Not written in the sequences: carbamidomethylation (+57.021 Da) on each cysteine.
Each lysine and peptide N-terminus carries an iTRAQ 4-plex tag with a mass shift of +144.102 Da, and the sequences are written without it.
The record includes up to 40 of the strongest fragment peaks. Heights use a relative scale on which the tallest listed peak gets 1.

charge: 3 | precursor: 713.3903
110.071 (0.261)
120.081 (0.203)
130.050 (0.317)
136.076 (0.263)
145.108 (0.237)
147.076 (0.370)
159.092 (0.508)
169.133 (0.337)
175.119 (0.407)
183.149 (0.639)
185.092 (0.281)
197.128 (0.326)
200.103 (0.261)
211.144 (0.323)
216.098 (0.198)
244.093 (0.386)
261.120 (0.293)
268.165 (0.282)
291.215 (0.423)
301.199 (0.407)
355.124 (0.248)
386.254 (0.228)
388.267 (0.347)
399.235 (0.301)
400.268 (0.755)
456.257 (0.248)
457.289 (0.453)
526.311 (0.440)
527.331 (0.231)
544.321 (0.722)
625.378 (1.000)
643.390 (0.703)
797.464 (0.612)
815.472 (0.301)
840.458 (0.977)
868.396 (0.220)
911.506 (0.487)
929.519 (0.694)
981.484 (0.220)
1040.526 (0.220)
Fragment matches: b5-H2O (625.38) | b4 (544.32) | b5 (643.39) | b8 (929.52) | int(PI-CO) (183.15) | b7-H2O (797.46) | b8-H2O (911.51) | b3 (457.29) | b4-H2O (526.31) | y2-NH3 (244.09) | y1 (147.08) | int(PV-CO) (169.13) | int(PV) (197.13) | int(PI) (211.14) | y1-NH3 (130.05) | b7 (815.47) | y2 (261.12) | int(PVA) (268.17) | int(QA) (200.10) | whole tag (145.11) | b2 (386.25) | int(TN) (216.10)
Peptide: IQASVATNPIITPVAQENQ
Estimated confidence: 0.90
Other contenders: none in contention
Modifications: only the fixed ones
Calculated monoisotopic mass: 2137.1501 Da
Mass error: -0.5 ppm
Cleavages seen: 8 of 18
From protein: Apolipoprotein E (Apoe, P08226)
Protein positions: 293-311
Taxon: Mus musculus
Precursor neutral mass: 2137.149 Da
Residues the ladder does not order: I1-Q2, A6-T7, P9-E17

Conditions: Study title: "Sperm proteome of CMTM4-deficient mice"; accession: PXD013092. The sample was obtained from Mus musculus. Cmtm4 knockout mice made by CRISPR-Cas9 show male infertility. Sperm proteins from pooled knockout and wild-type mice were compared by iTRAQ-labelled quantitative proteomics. Recorded for this sample: material: sperm; itraq mix: Cmtm4 knockout and wild type. The digestion used trypsin. For these measurements the instrument was Q Exactive.